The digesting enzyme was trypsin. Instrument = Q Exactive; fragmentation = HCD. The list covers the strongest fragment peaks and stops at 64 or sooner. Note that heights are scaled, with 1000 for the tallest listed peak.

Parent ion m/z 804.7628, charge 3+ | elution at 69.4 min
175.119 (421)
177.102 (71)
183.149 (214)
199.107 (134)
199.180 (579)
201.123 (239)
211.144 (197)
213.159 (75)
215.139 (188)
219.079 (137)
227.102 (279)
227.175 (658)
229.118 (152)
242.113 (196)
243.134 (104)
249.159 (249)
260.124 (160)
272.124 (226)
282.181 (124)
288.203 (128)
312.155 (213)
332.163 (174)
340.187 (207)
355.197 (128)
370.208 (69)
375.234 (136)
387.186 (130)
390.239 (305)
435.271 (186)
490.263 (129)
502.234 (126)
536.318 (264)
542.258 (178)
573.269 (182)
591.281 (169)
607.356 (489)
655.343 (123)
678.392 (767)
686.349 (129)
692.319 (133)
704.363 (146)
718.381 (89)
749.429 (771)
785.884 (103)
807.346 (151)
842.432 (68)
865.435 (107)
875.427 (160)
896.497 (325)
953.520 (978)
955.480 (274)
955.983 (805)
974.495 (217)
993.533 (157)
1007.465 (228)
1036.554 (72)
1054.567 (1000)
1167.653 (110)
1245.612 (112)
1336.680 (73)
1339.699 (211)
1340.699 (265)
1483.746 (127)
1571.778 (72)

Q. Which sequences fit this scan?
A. SATLM(ox)ALGGGVVGDITGFAAATFLR, 0.90

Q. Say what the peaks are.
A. 175.119 (y1); 201.123 (internal DI-CO); 215.139 (internal TL); 219.079 (internal M(ox)A); 229.118 (internal DI); 242.113 (b3-H2O); 260.124 (b3); 272.124 (internal VGD); 288.203 (y2); 332.163 (internal LM(ox)A); 355.197 (b4-H2O); 387.186 (internal GDIT); 435.271 (y3); 502.234 (b5-H2O); 536.318 (y4); 573.269 (b6-H2O); 591.281 (b6); 607.356 (y5); 678.392 (y6); 686.349 (b7-H2O); 704.363 (b7); 718.381 (y22³⁺); 749.429 (y7); 875.427 (b10); 896.497 (y8); 953.520 (y9); 974.495 (b11); 1036.554 (y10-H2O); 1054.567 (y10); 1167.653 (y11); 1245.612 (b14); 1339.699 (y13); 1340.699 (y13 isotope)